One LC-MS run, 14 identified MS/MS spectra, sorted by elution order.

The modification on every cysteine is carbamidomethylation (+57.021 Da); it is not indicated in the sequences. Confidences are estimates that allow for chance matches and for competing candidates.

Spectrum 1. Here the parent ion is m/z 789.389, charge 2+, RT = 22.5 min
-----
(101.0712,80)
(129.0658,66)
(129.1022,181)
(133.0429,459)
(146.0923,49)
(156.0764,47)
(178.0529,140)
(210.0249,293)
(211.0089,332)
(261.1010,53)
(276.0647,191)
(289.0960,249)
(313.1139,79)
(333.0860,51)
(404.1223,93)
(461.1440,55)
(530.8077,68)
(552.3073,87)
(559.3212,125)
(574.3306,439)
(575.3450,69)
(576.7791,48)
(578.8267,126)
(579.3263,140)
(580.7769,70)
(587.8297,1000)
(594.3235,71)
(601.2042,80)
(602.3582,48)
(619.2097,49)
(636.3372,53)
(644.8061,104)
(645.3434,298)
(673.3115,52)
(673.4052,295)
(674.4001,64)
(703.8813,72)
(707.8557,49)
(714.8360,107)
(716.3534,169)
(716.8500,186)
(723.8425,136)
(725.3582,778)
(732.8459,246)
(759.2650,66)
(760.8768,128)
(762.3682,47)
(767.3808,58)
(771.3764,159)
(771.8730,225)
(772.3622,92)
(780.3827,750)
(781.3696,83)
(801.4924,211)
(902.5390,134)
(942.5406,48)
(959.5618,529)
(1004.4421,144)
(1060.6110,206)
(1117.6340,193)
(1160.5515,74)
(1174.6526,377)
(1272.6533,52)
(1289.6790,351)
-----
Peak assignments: 101.07 (a2); 129.07 (b2); 133.04 (Imm-C(cam)); 261.10 (a3); 276.06 (CD internal); 289.10 (b3); 333.09 (CDG internal); 404.12 (b4); 461.14 (b5); 530.81 (y10 2+); 559.32 (y11 2+); 574.33 (y5); 578.83 (y12-H2O 2+); 579.33 (y12-H2O 2+ iso1); 580.78 (b12 2+); 587.83 (y12 2+); 601.20 (b7-H2O); 619.21 (b7); 636.34 (y13-H2O 2+); 644.81 (b13 2+); 645.34 (y13 2+); 673.31 (b14 2+); 714.84 (b15-H2O 2+); 716.35 (y14-H2O 2+); 716.85 (y14-NH3 2+); 723.84 (b15 2+); 725.36 (y14 2+); 759.27 (b9-H2O); 760.88 (y15 2+); 780.38 (parent-H2O 2+); 801.49 (y7); 902.54 (y8); 942.54 (y9-NH3); 959.56 (y9); 1004.44 (b11); 1060.61 (y10); 1117.63 (y11); 1160.55 (b12); 1174.65 (y12); 1272.65 (y13-NH3); 1289.68 (y13)
Proposed peptide: GACDGGTGTKVRQGTL
Estimated confidence: confident
Bond coverage: 14 of 15
From protein: Midkine (MDK, P21741)
Protein's organism: Homo sapiens

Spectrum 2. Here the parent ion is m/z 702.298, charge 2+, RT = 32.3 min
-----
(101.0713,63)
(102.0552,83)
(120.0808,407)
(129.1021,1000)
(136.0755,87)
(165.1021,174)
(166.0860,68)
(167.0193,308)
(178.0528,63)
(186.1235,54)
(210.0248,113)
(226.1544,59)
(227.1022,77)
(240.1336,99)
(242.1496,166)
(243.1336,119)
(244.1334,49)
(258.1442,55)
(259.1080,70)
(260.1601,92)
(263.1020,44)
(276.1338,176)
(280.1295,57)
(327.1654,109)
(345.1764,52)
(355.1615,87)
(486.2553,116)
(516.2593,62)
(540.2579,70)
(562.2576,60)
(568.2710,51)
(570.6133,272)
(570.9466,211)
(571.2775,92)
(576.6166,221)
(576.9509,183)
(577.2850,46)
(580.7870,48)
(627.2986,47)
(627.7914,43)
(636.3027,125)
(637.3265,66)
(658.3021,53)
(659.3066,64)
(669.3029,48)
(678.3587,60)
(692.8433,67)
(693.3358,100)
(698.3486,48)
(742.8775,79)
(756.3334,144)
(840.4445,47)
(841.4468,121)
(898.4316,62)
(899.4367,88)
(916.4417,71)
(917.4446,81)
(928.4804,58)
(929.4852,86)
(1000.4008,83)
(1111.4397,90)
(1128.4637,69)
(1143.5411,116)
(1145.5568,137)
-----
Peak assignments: 101.07 (Imm-Q); 102.06 (Imm-E); 120.08 (Imm-F); 136.08 (Imm-Y); 259.11 (b2-NH3); 276.13 (b2); 568.27 (y5); 1000.40 (y9); 1111.44 (y10-NH3); 1128.46 (y10)
Proposed peptide: FQQGDMESNGKY
Estimated confidence: probable
Bond coverage: 3 of 11
From protein: Glucose-6-phosphate isomerase (GPI, P06744)
Protein's organism: Homo sapiens

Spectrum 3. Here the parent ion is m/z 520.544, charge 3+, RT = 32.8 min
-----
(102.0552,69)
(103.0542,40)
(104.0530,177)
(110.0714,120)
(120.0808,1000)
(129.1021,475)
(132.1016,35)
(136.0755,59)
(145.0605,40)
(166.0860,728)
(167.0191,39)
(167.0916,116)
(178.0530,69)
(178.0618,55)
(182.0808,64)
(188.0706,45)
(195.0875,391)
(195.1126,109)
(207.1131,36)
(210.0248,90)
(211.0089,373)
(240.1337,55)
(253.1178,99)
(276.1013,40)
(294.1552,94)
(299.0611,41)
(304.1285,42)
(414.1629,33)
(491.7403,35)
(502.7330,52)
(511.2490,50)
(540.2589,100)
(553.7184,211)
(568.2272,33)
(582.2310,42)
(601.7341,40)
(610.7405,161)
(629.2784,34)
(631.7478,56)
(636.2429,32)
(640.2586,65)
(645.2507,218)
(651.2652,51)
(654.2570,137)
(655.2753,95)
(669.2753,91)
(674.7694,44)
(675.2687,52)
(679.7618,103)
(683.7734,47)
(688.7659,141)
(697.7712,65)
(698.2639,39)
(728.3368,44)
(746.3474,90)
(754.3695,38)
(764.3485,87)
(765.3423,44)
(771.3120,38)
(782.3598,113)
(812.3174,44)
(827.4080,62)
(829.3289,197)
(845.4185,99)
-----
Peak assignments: 104.05 (Imm-M); 110.07 (Imm-H); 120.08 (Imm-F); 136.08 (Imm-Y); 145.06 (b2); 166.09 (y1); 167.09 (y1 iso1); 253.12 (y2); 276.10 (b3); 553.72 (b10 2+); 582.23 (b11 2+); 601.73 (b12-H2O 2+); 610.74 (b12 2+); 645.25 (b13-H2O 2+); 654.26 (b13 2+); 688.77 (b14-H2O 2+); 697.77 (b14 2+); 771.31 (b7)
Proposed peptide: SGMSDHRYGDGGSSF
Estimated confidence: confident
Bond coverage: 8 of 14
From protein: Heterogeneous nuclear ribonucleoprotein H2 (HNRNPH2, P55795)
Protein's organism: Homo sapiens

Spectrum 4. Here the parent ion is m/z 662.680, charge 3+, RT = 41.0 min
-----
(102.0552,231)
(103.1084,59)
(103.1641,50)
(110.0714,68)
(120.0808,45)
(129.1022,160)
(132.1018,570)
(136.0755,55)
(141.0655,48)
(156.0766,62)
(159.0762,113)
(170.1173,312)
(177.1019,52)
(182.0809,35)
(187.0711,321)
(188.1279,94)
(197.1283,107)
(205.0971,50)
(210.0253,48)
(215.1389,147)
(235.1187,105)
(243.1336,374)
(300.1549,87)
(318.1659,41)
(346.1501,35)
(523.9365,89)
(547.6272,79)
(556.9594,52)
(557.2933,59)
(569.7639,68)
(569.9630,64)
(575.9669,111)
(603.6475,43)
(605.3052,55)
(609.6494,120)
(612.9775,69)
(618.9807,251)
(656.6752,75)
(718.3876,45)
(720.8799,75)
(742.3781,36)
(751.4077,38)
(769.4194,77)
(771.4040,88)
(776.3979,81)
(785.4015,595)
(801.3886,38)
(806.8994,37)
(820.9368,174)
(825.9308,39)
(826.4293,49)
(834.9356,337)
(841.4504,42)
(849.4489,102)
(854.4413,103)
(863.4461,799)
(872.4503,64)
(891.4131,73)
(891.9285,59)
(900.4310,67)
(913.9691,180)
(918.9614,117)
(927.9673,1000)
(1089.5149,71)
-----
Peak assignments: 102.06 (a1); 132.10 (y1); 159.08 (GE-CO internal); 187.07 (GE internal); 215.14 (a2); 243.13 (b2); 300.15 (y3-H2O); 318.17 (y3); 656.68 (parent-H2O 3+); 720.88 (b13 2+); 751.41 (b6-H2O); 769.42 (b6); 776.40 (b14-H2O 2+); 785.40 (b14 2+); 806.90 (y15-H2O 2+); 825.93 (b15-H2O 2+); 826.43 (b15-NH3 2+); 834.94 (b15 2+); 854.44 (b16-H2O 2+); 863.45 (b16 2+); 872.45 (y16 2+); 918.96 (b17-H2O 2+); 927.97 (b17 2+); 1089.51 (y11)
Proposed peptide: EILRQEKGGSRGEEVGEL
Estimated confidence: probable
Bond coverage: 8 of 17
From protein: 2',3'-cyclic-nucleotide 3'-phosphodiesterase (CNP, P09543)
Protein's organism: Homo sapiens

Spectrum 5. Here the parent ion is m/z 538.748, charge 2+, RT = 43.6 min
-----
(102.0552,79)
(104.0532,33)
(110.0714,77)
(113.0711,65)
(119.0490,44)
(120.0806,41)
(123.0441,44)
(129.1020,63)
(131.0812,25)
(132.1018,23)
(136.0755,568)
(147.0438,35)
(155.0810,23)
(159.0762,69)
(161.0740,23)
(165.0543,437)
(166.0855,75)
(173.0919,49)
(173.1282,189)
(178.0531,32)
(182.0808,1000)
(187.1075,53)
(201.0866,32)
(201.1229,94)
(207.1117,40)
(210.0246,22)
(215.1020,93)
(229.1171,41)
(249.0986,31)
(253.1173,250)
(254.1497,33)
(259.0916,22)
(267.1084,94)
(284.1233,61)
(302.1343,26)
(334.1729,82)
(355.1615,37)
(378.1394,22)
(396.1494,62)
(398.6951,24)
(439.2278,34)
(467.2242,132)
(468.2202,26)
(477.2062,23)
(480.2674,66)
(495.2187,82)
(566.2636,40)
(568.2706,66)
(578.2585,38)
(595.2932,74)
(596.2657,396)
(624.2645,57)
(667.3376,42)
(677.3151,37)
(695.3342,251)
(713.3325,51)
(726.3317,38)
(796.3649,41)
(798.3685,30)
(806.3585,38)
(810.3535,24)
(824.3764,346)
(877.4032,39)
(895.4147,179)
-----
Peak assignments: 102.06 (Imm-E); 110.07 (Imm-H); 136.08 (Imm-Y); 173.09 (EA-CO internal); 173.13 (a2); 182.08 (y1); 201.09 (EA internal); 201.12 (b2); 229.12 (EV internal); 249.10 (EH-H2O internal); 253.12 (y2); 267.11 (EH internal); 378.14 (EHE-H2O internal); 396.15 (EHE internal); 439.23 (a4); 467.22 (b4); 495.22 (EHEV internal); 568.27 (a5); 578.26 (b5-H2O); 596.27 (b5); 667.34 (a6); 695.33 (b6); 806.36 (b7-H2O); 824.38 (b7); 877.40 (b8-H2O); 895.41 (b8)
Proposed peptide: SIEHEVEAY
Estimated confidence: confident
Bond coverage: 6 of 8
From protein: Dynamin-3 (DNM3, Q9UQ16)
Protein's organism: Homo sapiens

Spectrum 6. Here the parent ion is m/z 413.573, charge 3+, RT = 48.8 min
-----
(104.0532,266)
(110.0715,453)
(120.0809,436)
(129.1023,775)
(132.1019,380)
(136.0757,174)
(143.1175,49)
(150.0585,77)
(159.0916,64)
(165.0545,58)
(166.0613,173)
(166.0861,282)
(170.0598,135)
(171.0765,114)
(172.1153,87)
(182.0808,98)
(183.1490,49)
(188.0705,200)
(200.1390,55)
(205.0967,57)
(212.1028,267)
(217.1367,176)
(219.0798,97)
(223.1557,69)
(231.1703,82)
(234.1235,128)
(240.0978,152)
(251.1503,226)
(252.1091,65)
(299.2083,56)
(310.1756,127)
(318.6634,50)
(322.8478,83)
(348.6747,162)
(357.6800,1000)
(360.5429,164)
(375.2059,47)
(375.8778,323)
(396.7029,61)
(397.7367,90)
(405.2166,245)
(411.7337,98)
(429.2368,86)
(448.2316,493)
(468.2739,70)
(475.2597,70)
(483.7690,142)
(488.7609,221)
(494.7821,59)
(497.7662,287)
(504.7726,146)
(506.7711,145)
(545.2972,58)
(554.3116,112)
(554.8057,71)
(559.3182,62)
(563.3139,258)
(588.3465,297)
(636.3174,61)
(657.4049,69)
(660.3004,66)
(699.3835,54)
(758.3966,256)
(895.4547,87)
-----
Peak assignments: 104.05 (Imm-M); 110.07 (Imm-H); 132.10 (y1); 223.16 (a2); 231.17 (y2); 251.15 (b2); 375.21 (b6 2+); 375.88 (y9 3+); 494.78 (y8 2+); 504.77 (b8 2+); 545.30 (b9-H2O 2+); 554.31 (b9 2+); 554.81 (y9-NH3 2+); 563.31 (y9 2+)
Proposed peptide: IHNIRDMKVL
Estimated confidence: confident
Bond coverage: 5 of 9
From protein: WD repeat domain phosphoinositide-interacting protein 2 (WIPI2, Q9Y4P8)
Protein's organism: Homo sapiens

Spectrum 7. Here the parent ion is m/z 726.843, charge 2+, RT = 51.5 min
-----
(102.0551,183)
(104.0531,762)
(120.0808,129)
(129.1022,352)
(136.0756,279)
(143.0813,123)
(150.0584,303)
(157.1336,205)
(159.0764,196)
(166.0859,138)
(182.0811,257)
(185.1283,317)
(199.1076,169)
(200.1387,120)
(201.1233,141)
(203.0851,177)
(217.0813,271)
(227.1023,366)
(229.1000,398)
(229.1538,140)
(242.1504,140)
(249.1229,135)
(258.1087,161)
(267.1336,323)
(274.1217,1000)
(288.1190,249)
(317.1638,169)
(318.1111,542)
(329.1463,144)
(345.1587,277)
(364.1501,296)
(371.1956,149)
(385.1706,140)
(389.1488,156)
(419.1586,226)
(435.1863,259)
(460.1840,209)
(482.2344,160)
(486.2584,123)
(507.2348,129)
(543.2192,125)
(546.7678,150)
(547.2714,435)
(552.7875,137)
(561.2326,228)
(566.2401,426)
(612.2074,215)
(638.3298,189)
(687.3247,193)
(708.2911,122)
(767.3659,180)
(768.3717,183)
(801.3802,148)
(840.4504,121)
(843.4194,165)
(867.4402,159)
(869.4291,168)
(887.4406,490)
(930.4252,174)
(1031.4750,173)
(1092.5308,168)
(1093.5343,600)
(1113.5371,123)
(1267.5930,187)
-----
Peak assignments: 102.06 (Imm-E); 104.05 (Imm-M); 136.08 (Imm-Y); 182.08 (y1); 200.14 (a2); 566.24 (y5); 687.32 (b6); 869.43 (b8-H2O); 887.44 (b8); 1113.54 (b10)
Proposed peptide: LNRMGDVTPEGTY
Estimated confidence: probable
Bond coverage: 4 of 12
From protein: Peroxisomal acyl-coenzyme A oxidase 3 (ACOX3, O15254)
Protein's organism: Homo sapiens
Probably co-isolated: LASSPEVEGVSGRY (2+, m/z 725.86): 185.13 (b2); 482.23 (y4); 638.33 (y6); 767.37 (y7); 1092.53 (y10)

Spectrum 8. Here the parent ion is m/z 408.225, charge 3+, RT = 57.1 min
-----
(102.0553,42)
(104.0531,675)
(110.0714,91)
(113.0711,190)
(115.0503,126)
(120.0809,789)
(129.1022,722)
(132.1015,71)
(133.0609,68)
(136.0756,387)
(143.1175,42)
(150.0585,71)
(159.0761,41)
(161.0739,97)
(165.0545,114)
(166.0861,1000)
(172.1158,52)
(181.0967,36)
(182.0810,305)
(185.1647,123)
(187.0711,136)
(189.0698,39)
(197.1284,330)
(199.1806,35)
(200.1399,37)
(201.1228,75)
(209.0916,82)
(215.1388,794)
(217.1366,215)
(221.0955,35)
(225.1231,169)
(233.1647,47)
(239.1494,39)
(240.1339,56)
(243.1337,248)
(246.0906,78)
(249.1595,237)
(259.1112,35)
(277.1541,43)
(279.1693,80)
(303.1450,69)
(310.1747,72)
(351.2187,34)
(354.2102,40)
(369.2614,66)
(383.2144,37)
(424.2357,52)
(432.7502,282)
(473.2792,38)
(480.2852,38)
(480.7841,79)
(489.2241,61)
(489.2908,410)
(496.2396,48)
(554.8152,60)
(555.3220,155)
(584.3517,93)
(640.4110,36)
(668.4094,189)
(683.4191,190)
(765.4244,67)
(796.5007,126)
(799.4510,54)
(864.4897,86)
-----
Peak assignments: 102.06 (Imm-E); 104.05 (Imm-M); 115.05 (b2); 136.08 (Imm-Y); 182.08 (y1); 246.09 (b3); 310.17 (y2); 369.26 (IVR internal); 383.21 (y6 2+); 424.24 (y7-NH3 2+); 432.75 (y7 2+); 480.29 (y8-H2O 2+); 480.78 (y8-NH3 2+); 489.29 (y8 2+); 496.24 (y4); 554.82 (y9 2+); 765.42 (y6); 864.49 (y7)
Proposed peptide: GGMIVRIGEKY
Estimated confidence: confident
Bond coverage: 7 of 10
From protein: ATP synthase peripheral stalk subunit OSCP, mitochondrial (ATP5PO, P48047)
Protein's organism: Homo sapiens

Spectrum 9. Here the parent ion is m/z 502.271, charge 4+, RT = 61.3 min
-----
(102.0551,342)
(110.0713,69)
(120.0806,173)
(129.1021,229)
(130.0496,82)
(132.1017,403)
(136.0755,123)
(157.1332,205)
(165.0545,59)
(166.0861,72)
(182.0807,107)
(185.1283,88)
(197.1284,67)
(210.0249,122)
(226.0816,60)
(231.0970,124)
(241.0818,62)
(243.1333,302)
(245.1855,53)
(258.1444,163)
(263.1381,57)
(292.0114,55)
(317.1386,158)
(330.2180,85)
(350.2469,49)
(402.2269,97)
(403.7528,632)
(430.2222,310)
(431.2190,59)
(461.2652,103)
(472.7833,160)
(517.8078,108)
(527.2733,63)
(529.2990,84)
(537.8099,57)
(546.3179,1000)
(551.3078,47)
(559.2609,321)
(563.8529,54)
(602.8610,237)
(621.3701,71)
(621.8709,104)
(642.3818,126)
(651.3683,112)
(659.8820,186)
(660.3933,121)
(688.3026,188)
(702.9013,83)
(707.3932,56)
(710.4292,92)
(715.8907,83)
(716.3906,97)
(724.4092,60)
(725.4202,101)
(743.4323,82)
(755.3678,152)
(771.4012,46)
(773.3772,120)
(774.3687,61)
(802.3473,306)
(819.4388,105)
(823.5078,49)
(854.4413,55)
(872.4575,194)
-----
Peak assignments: 102.06 (Imm-E); 120.08 (Imm-F); 166.09 (y1); 243.13 (LE internal); 317.14 (b2); 402.23 (a3); 403.75 (y6 2+); 430.22 (b3); 461.27 (y7 2+); 517.81 (y8 2+); 537.81 (y9-NH3 2+); 546.32 (y9 2+); 559.26 (b4); 602.86 (y10 2+); 651.37 (y11-NH3 2+); 659.88 (y11 2+); 660.39 (y5-H2O); 688.30 (b5); 715.89 (y12-NH3 2+); 716.39 (y12-NH3 2+ iso1); 724.41 (y12 2+); 802.35 (b6)
Proposed peptide: RCLEENLGIDKRVTRF
Estimated confidence: confident
Bond coverage: 10 of 15
From protein: Excitatory amino acid transporter 2 (SLC1A2, P43004)
Protein's organism: Homo sapiens

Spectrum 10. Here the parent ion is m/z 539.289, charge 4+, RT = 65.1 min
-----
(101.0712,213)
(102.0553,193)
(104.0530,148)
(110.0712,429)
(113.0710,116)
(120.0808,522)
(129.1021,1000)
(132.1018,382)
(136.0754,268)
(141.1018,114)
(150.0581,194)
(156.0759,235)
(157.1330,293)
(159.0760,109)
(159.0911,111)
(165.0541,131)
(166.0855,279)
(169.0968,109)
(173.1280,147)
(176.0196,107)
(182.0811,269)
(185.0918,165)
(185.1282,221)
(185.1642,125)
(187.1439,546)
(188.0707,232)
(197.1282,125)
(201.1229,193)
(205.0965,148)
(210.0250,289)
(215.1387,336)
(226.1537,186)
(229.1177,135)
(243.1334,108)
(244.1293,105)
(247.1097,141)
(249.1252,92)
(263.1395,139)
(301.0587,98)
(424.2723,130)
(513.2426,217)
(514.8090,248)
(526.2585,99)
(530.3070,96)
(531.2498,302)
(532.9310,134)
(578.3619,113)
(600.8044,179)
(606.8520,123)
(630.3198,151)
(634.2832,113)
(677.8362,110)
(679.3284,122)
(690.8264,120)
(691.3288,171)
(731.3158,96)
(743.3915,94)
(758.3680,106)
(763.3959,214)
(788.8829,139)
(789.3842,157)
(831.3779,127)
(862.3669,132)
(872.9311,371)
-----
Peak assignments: 102.06 (Imm-E); 110.07 (Imm-H); 120.08 (Imm-F); 157.13 (a2); 166.09 (y1); 185.13 (b2); 197.13 (b4-NH3 2+); 578.36 (b6); 634.28 (y10 2+); 690.83 (y11 2+); 691.33 (y11 2+ iso1); 788.88 (y13 2+); 789.38 (y13 2+ iso1); 872.93 (y15 2+)
Proposed peptide: LAPKPAPVLESSFKDRDHF
Estimated confidence: probable
Bond coverage: 6 of 18
From protein: AP-3 complex subunit beta-2 (AP3B2, Q13367)
Protein's organism: Homo sapiens

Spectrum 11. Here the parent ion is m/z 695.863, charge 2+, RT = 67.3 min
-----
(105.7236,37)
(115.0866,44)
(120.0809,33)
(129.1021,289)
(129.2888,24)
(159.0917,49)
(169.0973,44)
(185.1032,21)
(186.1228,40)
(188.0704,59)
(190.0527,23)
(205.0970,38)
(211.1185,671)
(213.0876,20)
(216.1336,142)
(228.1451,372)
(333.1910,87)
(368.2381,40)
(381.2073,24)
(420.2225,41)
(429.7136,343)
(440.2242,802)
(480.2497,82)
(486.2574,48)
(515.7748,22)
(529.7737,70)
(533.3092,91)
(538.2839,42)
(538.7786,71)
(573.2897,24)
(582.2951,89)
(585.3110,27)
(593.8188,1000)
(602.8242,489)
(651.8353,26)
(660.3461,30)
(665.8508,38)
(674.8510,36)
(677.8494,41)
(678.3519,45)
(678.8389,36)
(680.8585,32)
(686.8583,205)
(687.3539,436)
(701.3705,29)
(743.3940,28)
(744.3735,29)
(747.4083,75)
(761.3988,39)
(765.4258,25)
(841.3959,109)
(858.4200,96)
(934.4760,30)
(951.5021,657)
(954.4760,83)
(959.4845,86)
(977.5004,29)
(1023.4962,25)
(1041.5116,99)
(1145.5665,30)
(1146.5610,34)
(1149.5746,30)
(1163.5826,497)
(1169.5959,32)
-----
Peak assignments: 120.08 (Imm-F); 159.09 (Imm-W); 205.10 (y1); 211.12 (b2-NH3); 213.09 (PD internal); 216.13 (SK internal); 228.15 (b2); 333.19 (y2); 420.22 (y3); 429.71 (b7 2+); 440.22 (b4); 486.26 (b8 2+); 529.77 (b9 2+); 533.31 (y4); 573.29 (y9-H2O 2+); 582.30 (y9 2+); 585.31 (b10-NH3 2+); 593.82 (b10 2+); 651.84 (y10-NH3 2+); 660.35 (y10 2+); 686.86 (parent-H2O 2+); 687.35 (parent-NH3 2+); 743.39 (b6); 841.40 (b7-NH3); 858.42 (b7); 934.48 (y7-NH3); 951.50 (y7); 954.48 (b8-NH3); 1041.51 (b9-NH3); 1145.57 (y9-H2O); 1146.56 (y9-NH3); 1163.58 (y9); 1169.60 (b10-NH3)
Proposed peptide: ARPDFRDISKW
Estimated confidence: confident
Bond coverage: 8 of 10
From protein: PRA1 family protein 3 (ARL6IP5, O75915)
Protein's organism: Homo sapiens

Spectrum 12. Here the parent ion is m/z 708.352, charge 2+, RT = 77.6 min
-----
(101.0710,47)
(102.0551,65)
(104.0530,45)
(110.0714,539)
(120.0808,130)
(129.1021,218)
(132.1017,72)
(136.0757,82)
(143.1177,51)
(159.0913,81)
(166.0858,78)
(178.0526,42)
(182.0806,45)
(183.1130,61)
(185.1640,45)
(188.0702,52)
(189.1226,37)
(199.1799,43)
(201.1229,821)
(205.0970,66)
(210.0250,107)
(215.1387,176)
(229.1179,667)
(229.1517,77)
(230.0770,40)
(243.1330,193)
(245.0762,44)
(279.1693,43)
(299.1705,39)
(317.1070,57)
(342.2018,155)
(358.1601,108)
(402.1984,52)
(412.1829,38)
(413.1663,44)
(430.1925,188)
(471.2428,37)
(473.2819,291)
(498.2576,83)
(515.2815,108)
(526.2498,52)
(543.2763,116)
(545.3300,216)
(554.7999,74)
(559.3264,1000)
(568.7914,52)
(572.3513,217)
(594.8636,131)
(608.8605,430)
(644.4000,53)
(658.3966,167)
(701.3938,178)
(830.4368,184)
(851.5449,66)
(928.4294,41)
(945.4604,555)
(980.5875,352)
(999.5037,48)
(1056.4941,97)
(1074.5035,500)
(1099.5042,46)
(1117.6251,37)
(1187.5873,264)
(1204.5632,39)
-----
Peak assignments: 101.07 (Imm-Q); 102.06 (Imm-E); 132.10 (y1); 189.12 (y2); 201.12 (a2); 215.14 (LE-CO internal); 229.12 (b2); 243.13 (LE internal); 245.08 (ED internal); 299.17 (y3-H2O); 342.20 (b3); 358.16 (LED internal); 471.24 (b4); 473.28 (y4); 572.35 (y5); 701.39 (y6); 830.44 (y7); 928.43 (y8-NH3); 945.46 (y8); 1056.49 (y9-H2O); 1074.50 (y9); 1187.59 (y10)
Proposed peptide: DILEDEEVRQGL
Estimated confidence: confident
Bond coverage: 9 of 11
From protein: Glutaredoxin-3 (GLRX3, O76003)
Protein's organism: Homo sapiens

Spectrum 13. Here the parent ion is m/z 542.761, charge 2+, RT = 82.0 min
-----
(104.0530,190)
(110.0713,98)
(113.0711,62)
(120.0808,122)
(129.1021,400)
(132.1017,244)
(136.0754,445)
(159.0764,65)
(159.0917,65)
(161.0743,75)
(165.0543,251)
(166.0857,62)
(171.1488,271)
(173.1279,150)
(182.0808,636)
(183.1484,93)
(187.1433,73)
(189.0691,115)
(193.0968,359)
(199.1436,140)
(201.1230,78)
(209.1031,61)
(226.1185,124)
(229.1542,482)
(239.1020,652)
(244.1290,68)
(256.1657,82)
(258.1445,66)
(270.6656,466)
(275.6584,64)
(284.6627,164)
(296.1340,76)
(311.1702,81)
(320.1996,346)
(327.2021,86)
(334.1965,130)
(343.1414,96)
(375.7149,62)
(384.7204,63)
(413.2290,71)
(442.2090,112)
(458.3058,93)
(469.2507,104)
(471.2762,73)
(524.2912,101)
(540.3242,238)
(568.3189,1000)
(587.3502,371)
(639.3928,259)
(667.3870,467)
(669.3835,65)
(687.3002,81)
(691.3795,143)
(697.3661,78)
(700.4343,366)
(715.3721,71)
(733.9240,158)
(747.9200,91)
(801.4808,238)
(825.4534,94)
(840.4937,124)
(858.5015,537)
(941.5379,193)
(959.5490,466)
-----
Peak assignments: 104.05 (Imm-M); 136.08 (Imm-Y); 171.15 (a2); 182.08 (y1); 199.14 (b2); 239.10 (y2); 256.17 (b3); 258.14 (TVG internal); 327.20 (b4); 697.37 (b8-H2O); 715.37 (b8)
Proposed peptide: VVGAMTVGMGY
Estimated confidence: confident
Bond coverage: 6 of 10
From protein: HIG1 domain family member 1A, mitochondrial (HIGD1A, Q9Y241)
Protein's organism: Homo sapiens

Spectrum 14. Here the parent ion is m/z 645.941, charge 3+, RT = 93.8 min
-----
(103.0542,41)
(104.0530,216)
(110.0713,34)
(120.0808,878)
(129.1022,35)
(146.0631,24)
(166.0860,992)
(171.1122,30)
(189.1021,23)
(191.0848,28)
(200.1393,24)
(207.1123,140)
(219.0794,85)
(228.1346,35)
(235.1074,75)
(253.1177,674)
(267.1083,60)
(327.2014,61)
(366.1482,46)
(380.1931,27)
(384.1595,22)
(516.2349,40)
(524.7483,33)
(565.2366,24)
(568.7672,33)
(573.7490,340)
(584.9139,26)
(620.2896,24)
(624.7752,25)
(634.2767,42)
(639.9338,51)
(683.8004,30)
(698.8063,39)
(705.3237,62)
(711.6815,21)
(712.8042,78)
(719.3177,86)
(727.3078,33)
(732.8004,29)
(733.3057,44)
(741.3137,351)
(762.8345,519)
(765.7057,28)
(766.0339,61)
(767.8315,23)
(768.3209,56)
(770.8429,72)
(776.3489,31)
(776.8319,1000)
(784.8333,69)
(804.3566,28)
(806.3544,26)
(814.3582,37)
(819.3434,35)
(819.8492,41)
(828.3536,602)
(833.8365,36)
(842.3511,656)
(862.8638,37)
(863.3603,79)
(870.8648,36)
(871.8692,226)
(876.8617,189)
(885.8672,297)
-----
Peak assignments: 104.05 (Imm-M); 120.08 (Imm-F); 166.09 (y1); 191.08 (MS-CO internal); 219.08 (MS internal); 235.11 (y2-H2O); 253.12 (y2); 366.15 (y3-H2O); 384.16 (y3); 516.23 (b8 2+); 565.24 (b9-NH3 2+); 573.75 (b9 2+); 639.93 (parent-H2O 3+); 712.80 (b11 2+); 732.80 (b12-NH3 2+); 733.31 (b12-NH3 2+ iso1); 741.31 (b12 2+); 767.83 (b13-H2O 2+); 768.32 (b13-NH3 2+); 776.83 (b13 2+); 833.84 (b14-NH3 2+); 842.35 (b14 2+); 876.86 (b15-H2O 2+); 885.87 (b15 2+)
Proposed peptide: DWDRTSRNDFMGAMSF
Estimated confidence: probable
Bond coverage: 7 of 15
From protein: Protein kinase C gamma type (PRKCG, P05129)
Protein's organism: Homo sapiens

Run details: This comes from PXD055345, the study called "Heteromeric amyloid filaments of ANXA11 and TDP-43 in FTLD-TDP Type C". The sample originates from Homo sapiens. The sample: material: prefrontal cortex, sarkosyl-insoluble filament extract; clinical group: FTLD-TDP type C; extract: sarkosyl-insoluble, chymotrypsin digest; fraction: 1. For digestion, chymotrypsin was used. Instrument: Q Exactive Plus; fragmentation: HCD.